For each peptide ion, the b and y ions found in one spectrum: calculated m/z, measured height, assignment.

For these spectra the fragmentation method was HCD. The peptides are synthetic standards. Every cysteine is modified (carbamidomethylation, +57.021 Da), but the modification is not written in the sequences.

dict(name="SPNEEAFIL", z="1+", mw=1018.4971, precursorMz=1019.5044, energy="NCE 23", peak_list=[(299.135, 3, "b3"), (428.178, 9, "b4"), (557.220, 21, "b5"), (628.257, 36, "b6"), (775.326, 67, "b7"), (888.410, 100, "b8")])

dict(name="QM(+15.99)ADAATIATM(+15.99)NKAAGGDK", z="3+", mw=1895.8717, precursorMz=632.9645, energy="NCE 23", peak_list=[(276.101, 8, "b2"), (540.261, 23, "y11^2"), (596.803, 23, "y12^2"), (647.327, 62, "y13^2"), (682.846, 69, "y14^2"), (718.364, 46, "y15^2"), (775.878, 54, "y16^2"), (811.396, 100, "y17^2")])

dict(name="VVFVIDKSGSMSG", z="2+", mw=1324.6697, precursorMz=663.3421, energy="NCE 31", peak_list=[(163.071, 25, "y2"), (199.144, 77, "b2"), (294.112, 5, "y3"), (346.213, 66, "b3"), (445.281, 18, "b4"), (525.197, 7, "y6"), (564.274, 4, "y11^2"), (653.292, 22, "y7"), (768.319, 47, "y8"), (881.403, 100, "y9"), (980.472, 39, "y10"), (1032.572, 9, "b10"), (1127.540, 54, "y11")])

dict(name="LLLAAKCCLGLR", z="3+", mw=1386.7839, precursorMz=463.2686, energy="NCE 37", peak_list=[(175.119, 20, "y1"), (227.175, 38, "b2"), (288.203, 4, "y2"), (340.259, 1, "b3"), (345.224, 21, "y3"), (389.689, 3, "y6^2"), (453.736, 33, "y7^2"), (458.309, 14, "y4"), (489.255, 20, "y8^2"), (524.773, 20, "y9^2"), (581.315, 9, "y10^2"), (618.339, 35, "y5"), (778.370, 100, "y6"), (906.465, 22, "y7"), (977.502, 22, "y8"), (1048.539, 12, "y9")])

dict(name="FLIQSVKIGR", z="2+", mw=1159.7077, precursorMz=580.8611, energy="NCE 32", peak_list=[(175.119, 13, "y1"), (232.140, 14, "y2"), (261.160, 90, "b2"), (330.214, 2, "y6^2"), (345.224, 10, "y3"), (374.244, 12, "b3"), (394.243, 25, "y7^2"), (450.785, 67, "y8^2"), (473.319, 24, "y4"), (502.302, 3, "b4"), (507.327, 26, "y9^2"), (572.388, 18, "y5"), (589.334, 2, "b5"), (659.420, 82, "y6"), (787.478, 100, "y7"), (816.498, 1, "b7"), (900.562, 73, "y8"), (929.582, 2, "b8"), (1013.647, 5, "y9")])

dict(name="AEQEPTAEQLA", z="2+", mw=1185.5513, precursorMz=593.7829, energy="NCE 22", peak_list=[(201.087, 8, "b2"), (203.139, 30, "y2"), (329.146, 17, "b3"), (331.198, 12, "y3"), (458.188, 54, "b4"), (460.240, 13, "y4"), (531.277, 6, "y5"), (555.241, 3, "b5"), (632.325, 2, "y6"), (656.289, 13, "b6"), (727.326, 27, "b7"), (729.378, 61, "y7"), (856.368, 20, "b8"), (858.420, 6, "y8"), (984.427, 100, "b9"), (986.479, 2, "y9"), (1097.511, 3, "b10")])

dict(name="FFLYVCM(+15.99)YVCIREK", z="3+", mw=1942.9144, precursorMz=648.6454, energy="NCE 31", peak_list=[(147.113, 10, "y1"), (276.155, 5, "y2"), (295.144, 100, "b2"), (408.228, 12, "b3"), (432.257, 26, "y3"), (484.255, 4, "y7^2"), (545.341, 11, "y4"), (557.773, 4, "y8^2"), (571.292, 2, "b4"), (637.788, 63, "y9^2"), (687.322, 58, "y10^2"), (705.371, 47, "y5"), (768.854, 83, "y11^2"), (804.440, 26, "y6"), (825.396, 100, "y12^2"), (898.930, 17, "y13^2"), (967.503, 27, "y7"), (1114.538, 12, "y8"), (1274.569, 23, "y9"), (1373.637, 6, "y10")])